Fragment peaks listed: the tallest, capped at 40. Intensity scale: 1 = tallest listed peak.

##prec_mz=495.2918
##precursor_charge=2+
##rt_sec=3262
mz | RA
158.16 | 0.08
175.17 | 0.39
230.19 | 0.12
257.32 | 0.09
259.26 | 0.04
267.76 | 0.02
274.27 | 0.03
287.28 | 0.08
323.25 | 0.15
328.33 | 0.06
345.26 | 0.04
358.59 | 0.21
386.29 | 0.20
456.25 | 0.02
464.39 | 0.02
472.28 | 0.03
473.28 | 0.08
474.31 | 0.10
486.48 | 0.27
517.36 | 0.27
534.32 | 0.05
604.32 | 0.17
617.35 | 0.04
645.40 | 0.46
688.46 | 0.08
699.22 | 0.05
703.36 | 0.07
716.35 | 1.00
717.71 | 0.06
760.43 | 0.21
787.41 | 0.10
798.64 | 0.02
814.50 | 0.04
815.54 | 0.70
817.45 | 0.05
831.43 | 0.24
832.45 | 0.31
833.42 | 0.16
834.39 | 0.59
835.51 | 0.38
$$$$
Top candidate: [TMT6plex]-GVMQAVR
Est. probability: 99%
Alternative assignments: nothing close
Calculated monoisotopic mass: 988.5691 Da
Error: -0.0 ppm
Matched intensity: 58%
Bonds covered: 6 of 6
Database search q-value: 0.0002
Protein match: phosphopyruvate hydratase (PAPYR_1396, A0SNX4)
Position in protein: 62-68
Protein's organism: Paratrimastix pyriformis
Neutral mass: 988.569 Da
Peak labels: y1-NH3 158.16; y1 175.17; a1 259.26; y2 274.27; b1 287.28; y3-NH3 328.33; y3 345.26; b2 386.29; y4-NH3 456.25; y4 473.28; precursor-H2O^2 486.48; b3 517.36; y5 604.32; a4 617.35; b4 645.40; a5 688.46; y6 703.36; b5 716.35; b6 815.54

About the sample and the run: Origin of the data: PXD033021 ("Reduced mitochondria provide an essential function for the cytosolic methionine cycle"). The sample is from Paratrimastix pyriformis. The sample: material: cells; tmt channels: differential centrifugation subcellular fractions (LOPIT). The sample was digested using trypsin. MS/MS on Orbitrap Fusion, fragmentation by CID. Fragment m/z values are accurate only to about 0.5.